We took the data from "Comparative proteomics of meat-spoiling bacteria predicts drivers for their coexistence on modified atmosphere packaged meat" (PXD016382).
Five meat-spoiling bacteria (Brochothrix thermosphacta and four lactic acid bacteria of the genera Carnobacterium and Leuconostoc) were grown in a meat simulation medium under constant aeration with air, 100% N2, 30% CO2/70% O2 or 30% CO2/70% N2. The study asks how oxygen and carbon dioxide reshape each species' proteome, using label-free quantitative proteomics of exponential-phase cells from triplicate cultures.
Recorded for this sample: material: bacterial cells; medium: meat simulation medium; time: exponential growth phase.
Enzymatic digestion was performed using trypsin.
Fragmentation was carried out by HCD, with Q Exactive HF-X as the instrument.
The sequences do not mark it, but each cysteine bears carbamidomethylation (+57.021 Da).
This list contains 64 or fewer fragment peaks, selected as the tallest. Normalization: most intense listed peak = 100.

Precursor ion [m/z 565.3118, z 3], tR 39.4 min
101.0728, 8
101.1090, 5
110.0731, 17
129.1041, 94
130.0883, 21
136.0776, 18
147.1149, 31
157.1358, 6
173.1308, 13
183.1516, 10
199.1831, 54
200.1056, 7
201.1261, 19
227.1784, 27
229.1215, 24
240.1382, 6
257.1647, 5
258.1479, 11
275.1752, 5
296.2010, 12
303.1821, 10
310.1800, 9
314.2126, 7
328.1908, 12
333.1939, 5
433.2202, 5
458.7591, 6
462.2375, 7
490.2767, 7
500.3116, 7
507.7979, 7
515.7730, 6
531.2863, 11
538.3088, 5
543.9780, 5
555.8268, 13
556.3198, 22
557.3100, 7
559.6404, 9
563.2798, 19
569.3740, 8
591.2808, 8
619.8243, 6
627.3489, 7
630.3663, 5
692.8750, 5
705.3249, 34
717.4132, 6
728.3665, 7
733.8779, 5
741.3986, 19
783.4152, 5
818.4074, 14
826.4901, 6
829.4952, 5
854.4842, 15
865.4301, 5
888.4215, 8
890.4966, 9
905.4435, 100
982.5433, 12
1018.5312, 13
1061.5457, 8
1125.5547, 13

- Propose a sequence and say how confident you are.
  1. KVEVLPYHTM[Oxidation]GLYK (99%)

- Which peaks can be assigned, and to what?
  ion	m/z
a1	101.1090
immonium H	110.0731
y1-H2O	129.1041
y1-NH3	130.0883
immonium Y	136.0776
y1	147.1149
y2	310.1800
internal VEV	328.1908
y7 2+	433.2202
prec-CH4SO 3+	543.9780
prec-NH3 3+	559.6404
y9 2+	563.2798
b5	569.3740
y10 2+	619.8243
b12 2+	692.8750
y6	728.3665
y12 2+	733.8779
y13 2+	783.4152
b7	829.4952
y7	865.4301
y9	1125.5547
Further peaks fit a co-eluting peptide: ILSINEETGR (2+), giving b2 227.1784, b3 314.2126, y3 333.1939, y4 462.2375, y5 591.2808, y6 705.3249, y7 818.4074, y8 905.4435, y9 1018.5312